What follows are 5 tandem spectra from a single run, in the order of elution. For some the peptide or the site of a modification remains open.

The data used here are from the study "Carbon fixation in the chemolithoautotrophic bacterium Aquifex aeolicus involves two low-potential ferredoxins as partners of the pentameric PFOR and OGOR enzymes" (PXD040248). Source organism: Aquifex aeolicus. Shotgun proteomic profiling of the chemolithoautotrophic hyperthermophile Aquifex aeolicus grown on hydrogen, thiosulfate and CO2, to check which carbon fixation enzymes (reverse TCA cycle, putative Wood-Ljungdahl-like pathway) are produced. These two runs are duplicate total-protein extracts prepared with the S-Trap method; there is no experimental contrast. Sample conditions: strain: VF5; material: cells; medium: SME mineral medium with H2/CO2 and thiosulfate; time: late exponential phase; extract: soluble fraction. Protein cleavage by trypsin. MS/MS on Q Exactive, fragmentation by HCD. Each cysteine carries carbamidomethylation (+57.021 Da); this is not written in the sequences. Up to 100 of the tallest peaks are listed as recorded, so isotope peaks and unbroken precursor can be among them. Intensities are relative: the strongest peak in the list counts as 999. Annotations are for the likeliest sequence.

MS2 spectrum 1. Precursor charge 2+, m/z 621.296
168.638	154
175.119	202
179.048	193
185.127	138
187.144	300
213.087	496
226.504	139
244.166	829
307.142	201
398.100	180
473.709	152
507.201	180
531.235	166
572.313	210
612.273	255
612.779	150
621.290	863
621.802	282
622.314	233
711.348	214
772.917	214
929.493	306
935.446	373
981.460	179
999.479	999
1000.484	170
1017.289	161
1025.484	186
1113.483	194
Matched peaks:
179.048	y1
307.142	y2
711.348	y6
1113.483	y10
531.235	b5
935.446	b9
621.290	p++
Leading candidate: KTGEDIGSFKC
Match probability: 0.85

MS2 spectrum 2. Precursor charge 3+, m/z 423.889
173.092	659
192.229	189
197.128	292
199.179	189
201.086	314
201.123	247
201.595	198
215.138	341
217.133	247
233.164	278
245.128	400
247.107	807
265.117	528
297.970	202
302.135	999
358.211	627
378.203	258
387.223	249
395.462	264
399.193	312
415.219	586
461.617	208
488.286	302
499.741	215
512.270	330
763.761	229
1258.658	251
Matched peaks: none made
Leading candidate: unassigned

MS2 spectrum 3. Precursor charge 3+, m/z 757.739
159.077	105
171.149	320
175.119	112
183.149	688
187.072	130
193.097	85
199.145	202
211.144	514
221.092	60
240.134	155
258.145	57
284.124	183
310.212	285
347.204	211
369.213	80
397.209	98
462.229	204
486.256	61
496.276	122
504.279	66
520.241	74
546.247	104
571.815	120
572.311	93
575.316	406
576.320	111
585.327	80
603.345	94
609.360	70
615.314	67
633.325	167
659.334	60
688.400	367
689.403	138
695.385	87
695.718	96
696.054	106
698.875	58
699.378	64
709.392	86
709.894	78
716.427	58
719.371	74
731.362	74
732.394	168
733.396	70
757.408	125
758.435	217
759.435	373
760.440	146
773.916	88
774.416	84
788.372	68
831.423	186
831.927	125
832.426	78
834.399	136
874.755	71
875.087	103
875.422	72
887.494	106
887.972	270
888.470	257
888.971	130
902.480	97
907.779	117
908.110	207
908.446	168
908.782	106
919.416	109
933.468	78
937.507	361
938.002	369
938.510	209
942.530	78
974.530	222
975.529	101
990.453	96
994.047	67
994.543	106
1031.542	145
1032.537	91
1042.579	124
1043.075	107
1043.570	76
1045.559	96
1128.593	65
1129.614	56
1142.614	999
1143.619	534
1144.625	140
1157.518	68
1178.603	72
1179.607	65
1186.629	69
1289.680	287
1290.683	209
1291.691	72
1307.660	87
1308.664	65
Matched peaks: none made
Leading candidate: none found
A peptide near this m/z would explain some peaks: AVLELAMEIPNCR, charge 2, m/z 758.38; its peaks: y1 175.119, y4 546.247, y5 659.334, y6 788.372, y7 919.416, y8 990.453

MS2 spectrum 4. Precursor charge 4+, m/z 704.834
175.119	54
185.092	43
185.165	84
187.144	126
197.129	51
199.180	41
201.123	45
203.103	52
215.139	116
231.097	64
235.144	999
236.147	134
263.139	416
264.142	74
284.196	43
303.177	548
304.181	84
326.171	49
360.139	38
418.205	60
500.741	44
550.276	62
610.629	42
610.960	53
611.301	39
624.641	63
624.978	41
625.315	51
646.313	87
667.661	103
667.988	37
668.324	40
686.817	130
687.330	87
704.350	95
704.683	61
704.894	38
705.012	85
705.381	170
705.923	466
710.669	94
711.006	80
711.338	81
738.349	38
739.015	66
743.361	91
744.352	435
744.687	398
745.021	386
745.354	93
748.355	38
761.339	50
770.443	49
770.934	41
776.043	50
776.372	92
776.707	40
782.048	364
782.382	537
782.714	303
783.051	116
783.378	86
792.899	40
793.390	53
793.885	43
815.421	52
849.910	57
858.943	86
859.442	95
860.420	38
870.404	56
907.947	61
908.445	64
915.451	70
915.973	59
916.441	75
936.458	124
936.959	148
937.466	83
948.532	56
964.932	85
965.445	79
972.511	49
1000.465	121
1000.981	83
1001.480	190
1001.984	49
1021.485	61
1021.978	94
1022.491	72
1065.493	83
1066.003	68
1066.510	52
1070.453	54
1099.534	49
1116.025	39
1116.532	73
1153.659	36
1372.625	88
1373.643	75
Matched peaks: none made
Leading candidate: no confident match

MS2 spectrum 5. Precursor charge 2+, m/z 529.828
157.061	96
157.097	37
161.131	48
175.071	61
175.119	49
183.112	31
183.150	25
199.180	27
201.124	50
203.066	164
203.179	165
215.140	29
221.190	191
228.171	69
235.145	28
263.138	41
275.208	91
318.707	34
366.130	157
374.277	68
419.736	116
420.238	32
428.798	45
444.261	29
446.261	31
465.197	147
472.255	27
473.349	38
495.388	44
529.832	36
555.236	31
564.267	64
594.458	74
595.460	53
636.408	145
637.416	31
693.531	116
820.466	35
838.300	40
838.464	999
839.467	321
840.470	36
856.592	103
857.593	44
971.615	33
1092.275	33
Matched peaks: none made
Leading candidate: none found